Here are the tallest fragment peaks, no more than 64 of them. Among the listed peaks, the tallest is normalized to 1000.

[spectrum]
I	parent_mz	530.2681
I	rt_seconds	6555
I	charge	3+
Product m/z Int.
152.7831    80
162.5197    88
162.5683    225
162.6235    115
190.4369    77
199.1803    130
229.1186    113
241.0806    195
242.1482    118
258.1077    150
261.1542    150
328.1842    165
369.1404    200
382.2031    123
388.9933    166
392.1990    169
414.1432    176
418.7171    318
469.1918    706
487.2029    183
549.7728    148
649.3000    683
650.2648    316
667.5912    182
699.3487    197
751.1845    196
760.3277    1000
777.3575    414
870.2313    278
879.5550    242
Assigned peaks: LD internal (229.1186); b2-18 (241.0806); IQ internal (242.1482); QE internal (258.1077); y2 (261.1542); LDV internal (328.1842); y3 (392.1990); b4-18 (469.1918); b4 (487.2029); y5 (649.3000); b6 (699.3487); y6-17 (760.3277); y6 (777.3575)
Best match: EELDVLIQEQMNK, near certain
Precursor mass error: +0.7 ppm
Explained intensity: 58%
Source protein: Beta-adducin-like (LOC113048732, A0A6P6K2D1)
Protein positions: 51-63
Neutral mass: 1587.782 Da

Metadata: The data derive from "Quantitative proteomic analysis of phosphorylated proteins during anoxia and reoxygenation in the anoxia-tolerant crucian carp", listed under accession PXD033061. Species: Carassius carassius. Sample conditions: material: brain; extract: phosphopeptides (TiO2 enrichment). Proteolysis was carried out with trypsin. The mass spectrometer was Q Exactive.